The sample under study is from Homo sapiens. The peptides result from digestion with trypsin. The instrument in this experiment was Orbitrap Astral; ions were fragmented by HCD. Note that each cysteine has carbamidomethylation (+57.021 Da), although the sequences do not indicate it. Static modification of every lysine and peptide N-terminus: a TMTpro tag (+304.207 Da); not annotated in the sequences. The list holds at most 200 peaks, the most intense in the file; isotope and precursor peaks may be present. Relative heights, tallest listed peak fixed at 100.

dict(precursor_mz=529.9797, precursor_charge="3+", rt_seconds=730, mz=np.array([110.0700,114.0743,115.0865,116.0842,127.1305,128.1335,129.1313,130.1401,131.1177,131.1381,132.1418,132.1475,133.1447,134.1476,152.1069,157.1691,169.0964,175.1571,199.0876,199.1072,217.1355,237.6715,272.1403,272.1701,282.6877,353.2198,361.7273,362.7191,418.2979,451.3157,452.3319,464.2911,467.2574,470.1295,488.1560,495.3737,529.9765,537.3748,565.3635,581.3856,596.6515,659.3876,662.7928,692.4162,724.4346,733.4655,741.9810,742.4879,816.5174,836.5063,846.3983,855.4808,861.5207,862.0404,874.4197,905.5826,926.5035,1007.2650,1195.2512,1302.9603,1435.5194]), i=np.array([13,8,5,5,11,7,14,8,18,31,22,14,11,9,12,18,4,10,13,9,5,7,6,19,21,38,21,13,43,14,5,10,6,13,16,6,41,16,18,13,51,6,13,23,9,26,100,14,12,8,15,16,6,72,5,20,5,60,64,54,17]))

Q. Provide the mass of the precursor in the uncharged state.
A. The neutral mass is 1586.917 Da, from (m/z − 1.00728) × 3.

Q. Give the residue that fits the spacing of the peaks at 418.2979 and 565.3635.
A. The peaks are 147.0656 apart, matching phenylalanine (F) with residue mass 147.0684.

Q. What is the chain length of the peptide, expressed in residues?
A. Its length is 8 residues.

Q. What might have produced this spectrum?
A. LFPAMLCK
Chance of being right: 0.99

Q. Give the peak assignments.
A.
mz,ion
451.3157,y1
724.4346,y3
362.7191,y3++
855.4808,y4
926.5035,y5
418.2979,b1
565.3635,b2
733.4655,b4
537.3748,a2
529.9765,parent+++
127.1305,reporter
128.1335,reporter
129.1313,reporter
130.1401,reporter
131.1381,reporter
132.1418,reporter
132.1475,reporter
133.1447,reporter
134.1476,reporter